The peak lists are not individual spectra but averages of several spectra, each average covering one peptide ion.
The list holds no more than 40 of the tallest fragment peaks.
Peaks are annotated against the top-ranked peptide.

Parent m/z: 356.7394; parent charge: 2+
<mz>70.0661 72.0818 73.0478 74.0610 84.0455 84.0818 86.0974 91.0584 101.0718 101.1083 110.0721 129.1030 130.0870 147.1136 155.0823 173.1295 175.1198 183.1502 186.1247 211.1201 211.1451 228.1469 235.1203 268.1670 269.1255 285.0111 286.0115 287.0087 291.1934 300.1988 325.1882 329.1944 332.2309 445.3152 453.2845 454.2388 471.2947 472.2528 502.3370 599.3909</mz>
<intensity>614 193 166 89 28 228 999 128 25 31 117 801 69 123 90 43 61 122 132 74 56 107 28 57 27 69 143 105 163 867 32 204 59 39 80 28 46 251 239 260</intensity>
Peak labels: 70.0661 imm P | 84.0818 imm K-NH3 | 86.0974 imm L/I | 101.1083 imm K | 129.1030 y1-H2O | 130.0870 y1-NH3 | 147.1136 y1 | 155.0823 int. PG | 183.1502 a2 | 186.1247 int. GK | 211.1451 b2 | 268.1670 b3 | 300.1988 y6++ | 325.1882 int. PGIG | 332.2309 y3 | 445.3152 y4 | 453.2845 int. PGIGK | 502.3370 y5 | 599.3909 y6
Proposed sequence: LPGIGKK (confident)
Elemental formula: C33H61N9O8
Protein match: Holliday junction branch migration complex subunit RuvA (ruvA, P0A809)
Species: Escherichia coli
Order not shown by the fragments: G5-K6

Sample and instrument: Sample origin: Escherichia coli. Note that fragmentation was by HCD.